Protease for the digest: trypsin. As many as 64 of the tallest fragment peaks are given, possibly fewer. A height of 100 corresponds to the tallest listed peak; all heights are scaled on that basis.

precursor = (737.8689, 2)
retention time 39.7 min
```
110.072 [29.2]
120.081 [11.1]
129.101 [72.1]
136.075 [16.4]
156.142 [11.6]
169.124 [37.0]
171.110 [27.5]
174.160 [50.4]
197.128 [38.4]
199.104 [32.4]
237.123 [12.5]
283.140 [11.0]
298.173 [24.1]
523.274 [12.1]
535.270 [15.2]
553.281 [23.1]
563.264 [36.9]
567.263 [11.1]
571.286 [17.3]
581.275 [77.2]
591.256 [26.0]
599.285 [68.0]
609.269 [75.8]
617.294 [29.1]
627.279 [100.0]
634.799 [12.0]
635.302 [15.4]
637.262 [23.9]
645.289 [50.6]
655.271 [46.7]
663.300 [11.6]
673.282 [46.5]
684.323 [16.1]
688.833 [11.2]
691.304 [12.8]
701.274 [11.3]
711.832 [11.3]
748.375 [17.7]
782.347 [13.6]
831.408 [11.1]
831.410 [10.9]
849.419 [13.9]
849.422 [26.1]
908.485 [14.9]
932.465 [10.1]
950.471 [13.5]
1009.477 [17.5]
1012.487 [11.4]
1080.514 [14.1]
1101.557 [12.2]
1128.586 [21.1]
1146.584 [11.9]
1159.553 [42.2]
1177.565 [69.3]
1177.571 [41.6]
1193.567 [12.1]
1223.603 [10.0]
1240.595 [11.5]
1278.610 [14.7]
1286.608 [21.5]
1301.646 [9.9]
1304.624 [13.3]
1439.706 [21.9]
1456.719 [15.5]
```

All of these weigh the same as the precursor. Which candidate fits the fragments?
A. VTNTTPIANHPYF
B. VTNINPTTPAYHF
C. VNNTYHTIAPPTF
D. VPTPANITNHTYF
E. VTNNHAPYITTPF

Best fit: D

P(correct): 99%
Interpreted peaks:
y10: 1177.565
y10-H2O: 1159.553
b2: 197.128
Imm-H: 110.072
b3: 298.173
b11-H2O: 1128.586
y8: 1009.477
Imm-Y: 136.075
b9: 908.485
y11: 1278.610
y9: 1080.514
y6: 782.347
b10(2+): 523.274
b11: 1146.584
Imm-F: 120.081
y4: 567.263
int(PAN): 283.140